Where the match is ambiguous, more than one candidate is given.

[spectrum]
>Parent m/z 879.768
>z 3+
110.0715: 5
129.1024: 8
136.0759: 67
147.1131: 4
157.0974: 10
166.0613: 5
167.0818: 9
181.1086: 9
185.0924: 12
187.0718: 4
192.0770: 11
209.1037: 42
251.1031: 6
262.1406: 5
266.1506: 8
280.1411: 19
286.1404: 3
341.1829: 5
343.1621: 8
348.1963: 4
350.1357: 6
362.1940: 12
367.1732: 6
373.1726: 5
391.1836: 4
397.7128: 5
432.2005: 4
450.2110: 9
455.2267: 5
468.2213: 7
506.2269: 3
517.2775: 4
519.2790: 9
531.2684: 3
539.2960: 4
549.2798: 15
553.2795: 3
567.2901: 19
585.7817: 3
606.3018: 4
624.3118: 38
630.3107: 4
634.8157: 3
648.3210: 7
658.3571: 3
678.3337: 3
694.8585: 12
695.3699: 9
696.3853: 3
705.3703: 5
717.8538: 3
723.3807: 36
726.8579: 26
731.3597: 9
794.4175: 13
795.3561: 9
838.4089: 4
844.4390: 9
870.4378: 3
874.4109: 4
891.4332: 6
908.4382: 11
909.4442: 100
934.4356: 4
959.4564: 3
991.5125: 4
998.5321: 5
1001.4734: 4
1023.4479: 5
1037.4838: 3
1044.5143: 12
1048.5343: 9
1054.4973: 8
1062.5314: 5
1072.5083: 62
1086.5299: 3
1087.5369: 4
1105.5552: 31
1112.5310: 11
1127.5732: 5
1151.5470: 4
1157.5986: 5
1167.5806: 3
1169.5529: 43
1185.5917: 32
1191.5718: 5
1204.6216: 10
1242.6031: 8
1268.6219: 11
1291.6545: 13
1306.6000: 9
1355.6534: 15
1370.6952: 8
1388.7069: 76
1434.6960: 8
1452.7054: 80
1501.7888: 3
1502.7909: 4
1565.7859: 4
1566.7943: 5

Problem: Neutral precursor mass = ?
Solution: Applying (m/z − 1.00728) × 3 yields 2636.282 Da.

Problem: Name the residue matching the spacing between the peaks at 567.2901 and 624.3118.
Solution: The two peaks differ by 57.0217; this matches glycine (G), residue mass 57.0215.

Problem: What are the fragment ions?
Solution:
y1 +K: 147.1131
y2 +D: 262.1406
y3 +E: 391.1836
y4 +K: 519.2790
y5 +E: 648.3210
y6 +M(ox): 795.3561
y7 +L: 908.4382
y9 +GF: 1112.5310
y10 +G: 1169.5529
y11 +V: 1268.6219
y11^2: 634.8157
y12 +S: 1355.6534
y12^2: 678.3337
y13 +P: 1452.7054
y13^2: 726.8579
y14 +L: 1565.7859
b2 +AH: 209.1037
b3 +A: 280.1411
b4 +S: 367.1732
b5 +T: 468.2213
b6 +V: 567.2901
b7 +G: 624.3118
b8 +V: 723.3807
b8^2: 362.1940
b9 +A: 794.4175
b9^2: 397.7128
b10 +D: 909.4442
b10^2: 455.2267
b11 +Y: 1072.5083
b12 +L: 1185.5917
y1-H2O: 129.1024
y3-H2O: 373.1726
y5-H2O: 630.3107
y6-CH4SO: 731.3597
y7-CH4SO: 844.4390
y8-CH4SO: 991.5125
y9-CH4SO: 1048.5343
y10-CH4SO: 1105.5552
y10-H2O: 1151.5470
y11-CH4SO: 1204.6216
y12-CH4SO: 1291.6545
y13-CH4SO: 1388.7069
y13-H2O: 1434.6960
y13-CH4SO^2: 694.8585
y13-H2O^2: 717.8538
y14-CH4SO: 1501.7888
b5-H2O: 450.2110
b6-H2O: 549.2798
b7-H2O: 606.3018
b8-H2O: 705.3703
b10-H2O: 891.4332
b11-H2O: 1054.4973
b12-H2O: 1167.5806
a2: 181.1086
a6: 539.2960
a11: 1044.5143
a12: 1157.5986
internal VG: 157.0974
internal PS-H2O: 167.0818
internal PS: 185.0924
internal AD: 187.0718
internal VAD: 286.1404
internal PSVG: 341.1829
internal GVAD: 343.1621
internal ADY: 350.1357
H immonium: 110.0715
Y immonium: 136.0759
y13-CH4SO^2 13C: 695.3699
y14-CH4SO 13C: 1502.7909
y14 13C: 1566.7943

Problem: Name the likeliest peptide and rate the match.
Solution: AHASTVGVADYLPSVGGFLM(ox)EKEDK
Estimated probability: 98%
Also possible: none found